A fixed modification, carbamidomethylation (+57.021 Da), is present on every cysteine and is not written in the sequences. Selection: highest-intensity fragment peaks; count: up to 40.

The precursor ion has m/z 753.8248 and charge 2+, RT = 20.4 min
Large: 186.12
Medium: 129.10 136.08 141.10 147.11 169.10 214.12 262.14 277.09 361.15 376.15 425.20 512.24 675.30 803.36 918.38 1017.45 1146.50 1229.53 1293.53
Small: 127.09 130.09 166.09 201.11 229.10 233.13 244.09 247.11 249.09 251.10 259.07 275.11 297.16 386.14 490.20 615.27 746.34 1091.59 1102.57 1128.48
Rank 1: NVM(ox)EVDGAYSYDK [confident, 99%]
PTMs: oxidation on M3
Error: +0.4 ppm
Share of listed intensity explained: 85%
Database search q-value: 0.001
Protein: Extracellular solute-binding protein family 1 (Cthe_1020, A3DE73)
Taxon: Acetivibrio thermocellus
Peptide ends: one end was not made by the enzyme
What each peak is:
y1 +K: 147.11
y2 +D: 262.14
y3 +Y: 425.20
y4 +S: 512.24
y5 +Y: 675.30
y6 +A: 746.34
y7 +G: 803.36
y8 +D: 918.38
y9 +V: 1017.45
y10 +E: 1146.50
y11 +M(ox): 1293.53
b2 +NV: 214.12
b3 +M(ox): 361.15
b4 +E: 490.20
y1-H2O: 129.10
y1-NH3: 130.09
y10-H2O: 1128.48
y11-CH4SO: 1229.53
b3-CH4SO: 297.16
a2: 186.12
internal DGA: 244.09
internal VM(ox): 247.11
internal M(ox)E-CO: 249.09
internal YS: 251.10
internal M(ox)E-H2O: 259.07
internal M(ox)E: 277.09
internal VM(ox)E: 376.15
imm. Y: 136.08

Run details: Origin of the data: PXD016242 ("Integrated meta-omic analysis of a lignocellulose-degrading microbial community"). The sample: organism: SEM1b microbial consortium (Ruminiclostridium thermocellum, Coprothermobacter proteolyticus, Methanothermobacter thermautotrophicus and others); material: cells from culture; medium: spruce cellulose medium; time: 23 h. Protease for the digest: trypsin. The fragmentation method was HCD, and the measurements were made on Q Exactive.